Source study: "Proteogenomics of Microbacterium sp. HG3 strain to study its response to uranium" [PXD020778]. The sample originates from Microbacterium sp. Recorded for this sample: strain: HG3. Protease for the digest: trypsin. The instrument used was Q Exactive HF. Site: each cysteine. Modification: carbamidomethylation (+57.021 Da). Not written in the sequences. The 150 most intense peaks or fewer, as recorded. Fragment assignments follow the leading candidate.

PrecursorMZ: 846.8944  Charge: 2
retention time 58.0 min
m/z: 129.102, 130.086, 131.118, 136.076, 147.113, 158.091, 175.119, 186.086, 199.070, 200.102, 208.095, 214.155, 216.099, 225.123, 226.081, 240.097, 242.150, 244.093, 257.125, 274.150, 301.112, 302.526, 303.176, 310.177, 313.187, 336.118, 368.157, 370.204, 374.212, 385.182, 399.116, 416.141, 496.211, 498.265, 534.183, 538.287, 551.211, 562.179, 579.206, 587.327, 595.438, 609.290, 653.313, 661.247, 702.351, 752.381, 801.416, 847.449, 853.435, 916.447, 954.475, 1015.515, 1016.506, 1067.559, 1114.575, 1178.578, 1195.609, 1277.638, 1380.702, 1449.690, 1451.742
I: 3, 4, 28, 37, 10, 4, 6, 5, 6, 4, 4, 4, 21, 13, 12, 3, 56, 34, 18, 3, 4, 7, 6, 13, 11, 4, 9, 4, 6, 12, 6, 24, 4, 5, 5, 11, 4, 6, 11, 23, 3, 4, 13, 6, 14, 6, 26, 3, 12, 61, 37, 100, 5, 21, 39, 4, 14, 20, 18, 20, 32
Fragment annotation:
| m/z | ion |
|---|---|
| 175.119 | y1 +R |
| 303.176 | y3 +GA |
| 374.212 | y4 +A |
| 587.327 | y6 +NV |
| 702.351 | y7 +D |
| 801.416 | y8 +V |
| 916.447 | y9 +D |
| 1015.515 | y10 +V |
| 1114.575 | y11 +V |
| 1277.638 | y12 +Y |
| 1449.690 | y14 +GD |
| 244.093 | b2 +NE |
| 301.112 | b3 +G |
| 416.141 | b4 +D |
| 579.206 | b5 +Y |
| 158.091 | y1-17 |
| 226.081 | b2-18 |
| 399.116 | b4-17 |
| 562.179 | b5-17 |
| 661.247 | b6-17 |
| 216.099 | a2 |
| 551.211 | a5 |
| 200.102 | int. AGA |
| 336.118 | int. GDY |
| 136.076 | imm(Y) |
Sequence: NEGDYVVDVDNVAGAR
How sure: 99%
Mods: none
Chemical formula: C70H109N21O28
Calculated monoisotopic mass: 1691.7751 Da
Precursor mass error: -0.5 ppm
Bonds covered: 12 of 15
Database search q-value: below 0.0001
Probably co-isolated: IQAGQQITTVDDLYK (2+), giving y1 147.113, b2 242.150, y2 310.177, b3 313.187, b5 498.265, y4 538.287, y5 653.313, y6 752.381, y8 954.475, y9 1067.559, y10 1195.609, y12 1380.702, y13 1451.742